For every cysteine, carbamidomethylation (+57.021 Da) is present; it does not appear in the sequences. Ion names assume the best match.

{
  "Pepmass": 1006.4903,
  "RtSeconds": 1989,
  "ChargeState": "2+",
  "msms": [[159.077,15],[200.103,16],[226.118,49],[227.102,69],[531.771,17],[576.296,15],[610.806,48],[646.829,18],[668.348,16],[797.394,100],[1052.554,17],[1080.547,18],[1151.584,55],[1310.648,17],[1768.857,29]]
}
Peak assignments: 797.394 is b7; 1080.547 is b10; 1151.584 is b11; 576.296 is b11^2+; 1768.857 is b18; 226.118 is y2-H2O; 227.102 is y2-NH3; 531.771 is b10-H2O^2+; 610.806 is b12-H2O^2+; 1052.554 is a10; 159.077 is int. AS; 200.103 is int. AQ
Proposed peptide: RGGYVYTPSVASAETASAQP
Assignment confidence: 0.60
Observed mass: 2010.966 Da

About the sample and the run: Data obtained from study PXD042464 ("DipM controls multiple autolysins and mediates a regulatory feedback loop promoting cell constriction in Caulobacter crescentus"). Sample organism: Caulobacter vibrioides. Conditions of this sample: strain: NA1000 derivative; material: cells; extract: anti-FLAG co-immunoprecipitation after formaldehyde crosslinking. Digestion: trypsin. Mass spectrometer: Q Exactive Plus. Fragmentation method: HCD.